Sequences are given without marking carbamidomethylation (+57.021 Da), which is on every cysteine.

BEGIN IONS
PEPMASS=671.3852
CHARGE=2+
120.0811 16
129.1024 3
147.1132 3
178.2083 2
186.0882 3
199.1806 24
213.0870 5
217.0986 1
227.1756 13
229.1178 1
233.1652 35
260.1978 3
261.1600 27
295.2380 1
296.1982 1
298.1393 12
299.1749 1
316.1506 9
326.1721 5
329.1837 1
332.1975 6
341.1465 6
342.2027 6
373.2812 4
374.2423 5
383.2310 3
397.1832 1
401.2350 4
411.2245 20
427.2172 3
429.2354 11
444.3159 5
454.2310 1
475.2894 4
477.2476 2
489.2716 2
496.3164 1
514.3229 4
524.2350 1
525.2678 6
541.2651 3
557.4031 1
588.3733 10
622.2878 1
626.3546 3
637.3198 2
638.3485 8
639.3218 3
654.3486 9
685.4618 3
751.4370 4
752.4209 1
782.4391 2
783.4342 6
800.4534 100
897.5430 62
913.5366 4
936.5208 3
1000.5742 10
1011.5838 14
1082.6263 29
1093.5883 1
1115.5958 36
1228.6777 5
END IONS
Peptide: ILDSIPDLTNLK (99%)
Chemical formula: C60H104N14O20
Monoisotopic mass: 1340.7551 Da
Mass error: +0.5 ppm
Explained intensity: 54%
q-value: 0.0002
Protein: Protein Abitram (LOC113499520, A0A7E5W579)
Protein positions: 7-18
Neutral mass: 1340.756 Da
Interpreted peaks: [(129.10, "y1-H2O"), (147.11, "y1"), (199.18, "a2"), (213.09, "int PD"), (227.18, "b2"), (229.12, "int LD"), (260.20, "y2"), (298.14, "int LDS-H2O"), (316.15, "int LDS"), (326.17, "int IPD"), (329.18, "int LTN"), (342.20, "b3"), (374.24, "y3"), (411.22, "b4-H2O"), (427.22, "int PDLT"), (429.24, "b4"), (475.29, "y4"), (541.27, "int PDLTN"), (588.37, "y5"), (654.35, "int PDLTNL"), (782.44, "y7-H2O"), (783.43, "y7-NH3"), (800.45, "y7"), (913.54, "y8"), (1000.57, "y9"), (1115.60, "y10"), (1228.68, "y11")]

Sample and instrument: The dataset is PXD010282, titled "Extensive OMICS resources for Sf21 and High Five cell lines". Organisms in this study: Spodoptera frugiperda and Trichoplusia ni. Sample details: strain: High Five; material: cells; extract: tryptic peptides, high pH reversed-phase prefractionated; method: MaxQuant Andromeda peak list, HCD FTMS. The sample was digested using trypsin. Where isotope peaks gave a fragment's charge, it was converted to its singly charged m/z.